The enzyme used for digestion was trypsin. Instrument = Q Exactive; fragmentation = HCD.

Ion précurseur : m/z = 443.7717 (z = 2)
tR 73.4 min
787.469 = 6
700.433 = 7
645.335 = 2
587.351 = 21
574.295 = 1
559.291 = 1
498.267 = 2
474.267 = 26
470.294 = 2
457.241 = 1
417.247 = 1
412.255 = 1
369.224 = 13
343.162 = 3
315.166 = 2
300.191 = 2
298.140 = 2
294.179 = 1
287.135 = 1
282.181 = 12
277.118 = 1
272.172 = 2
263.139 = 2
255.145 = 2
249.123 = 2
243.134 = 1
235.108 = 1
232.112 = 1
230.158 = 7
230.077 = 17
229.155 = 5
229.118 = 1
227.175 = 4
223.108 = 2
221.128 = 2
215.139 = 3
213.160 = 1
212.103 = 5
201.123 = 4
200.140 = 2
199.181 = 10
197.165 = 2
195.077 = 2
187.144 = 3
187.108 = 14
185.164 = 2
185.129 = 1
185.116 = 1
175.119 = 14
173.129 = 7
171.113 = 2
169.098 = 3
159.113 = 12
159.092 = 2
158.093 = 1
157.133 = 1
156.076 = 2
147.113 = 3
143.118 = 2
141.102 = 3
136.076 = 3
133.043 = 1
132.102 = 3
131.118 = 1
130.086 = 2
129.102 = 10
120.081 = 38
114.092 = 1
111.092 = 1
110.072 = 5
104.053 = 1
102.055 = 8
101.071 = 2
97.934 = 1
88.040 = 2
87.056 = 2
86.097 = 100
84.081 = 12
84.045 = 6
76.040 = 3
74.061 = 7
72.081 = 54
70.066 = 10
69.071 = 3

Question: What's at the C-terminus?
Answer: R, arginine.

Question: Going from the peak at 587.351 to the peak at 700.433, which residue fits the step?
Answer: Between the peaks lies a gap of 113.082, matching leucine or isoleucine (L/I), for which the residue mass is 113.084.

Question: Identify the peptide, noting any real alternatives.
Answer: VSIIGLER, probability 99%

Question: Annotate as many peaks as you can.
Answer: 72.081 (imm. V), 84.045 (imm. E-H2O), 86.097 (imm. L/I), 102.055 (imm. E), 143.118 (internal IG-CO), 158.093 (y1-NH3), 159.113 (a2), 169.098 (b2-H2O), 171.113 (internal IG), 173.129 (internal SI-CO), 175.119 (y1), 187.108 (b2), 199.181 (internal II-CO), 201.123 (internal SI), 215.139 (internal LE-CO), 227.175 (internal II), 243.134 (internal LE), 282.181 (b3-H2O), 287.135 (y2-NH3), 294.179 (y5++), 300.191 (b3), 417.247 (y3), 457.241 (y4-NH3), 470.294 (b5), 474.267 (y4), 587.351 (y5), 700.433 (y6), 787.469 (y7)